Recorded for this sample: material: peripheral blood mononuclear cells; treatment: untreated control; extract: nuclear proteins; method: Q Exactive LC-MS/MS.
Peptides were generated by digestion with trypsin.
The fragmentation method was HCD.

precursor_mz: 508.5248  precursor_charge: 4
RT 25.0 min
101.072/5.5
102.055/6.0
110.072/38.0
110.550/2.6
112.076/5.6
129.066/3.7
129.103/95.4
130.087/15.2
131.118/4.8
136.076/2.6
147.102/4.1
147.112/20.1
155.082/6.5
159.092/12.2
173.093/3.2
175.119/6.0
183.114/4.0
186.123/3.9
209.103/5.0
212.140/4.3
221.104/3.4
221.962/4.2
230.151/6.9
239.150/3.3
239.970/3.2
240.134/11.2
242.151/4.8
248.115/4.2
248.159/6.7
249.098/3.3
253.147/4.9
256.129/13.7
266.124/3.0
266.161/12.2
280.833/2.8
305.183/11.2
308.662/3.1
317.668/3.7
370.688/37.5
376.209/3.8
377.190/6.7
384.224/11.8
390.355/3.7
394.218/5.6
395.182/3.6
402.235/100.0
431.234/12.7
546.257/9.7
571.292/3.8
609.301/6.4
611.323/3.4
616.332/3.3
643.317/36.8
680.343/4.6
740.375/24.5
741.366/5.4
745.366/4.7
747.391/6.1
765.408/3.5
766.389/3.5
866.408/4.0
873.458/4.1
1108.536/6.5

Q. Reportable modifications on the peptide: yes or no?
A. No.

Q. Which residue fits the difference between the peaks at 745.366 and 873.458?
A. Peak-to-peak difference 128.092; matches lysine (K), residue mass 128.095.

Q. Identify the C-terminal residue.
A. Lysine (K)

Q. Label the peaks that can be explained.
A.
147.112 y1 +K
248.159 y2 +T
305.183 y3 +G
402.235 y4 +P
616.332 y6 +VD
745.366 y7 +E
873.458 y8 +K
394.218 b3 +KQH
129.103 y1-H2O
130.087 y1-NH3
230.151 y2-H2O
384.224 y4-H2O
239.150 b2-H2O
240.134 b2-NH3
376.209 b3-H2O
377.190 b3-NH3
253.147 b4-NH3++
317.668 b5-NH3++
571.292 b9-NH3++
155.082 int. PG
209.103 int. AH
256.129 int. PGT
266.124 int. QH
266.161 int. HK
395.182 int. WAH
101.072 Q immonium
102.055 E immonium
110.072 H immonium
159.092 W immonium

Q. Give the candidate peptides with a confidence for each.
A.
1. KQHKELWAHKEVDPGTK, probability 99%

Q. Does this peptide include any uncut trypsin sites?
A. No cut occurred after K1, K4 and K10, so the count is 3.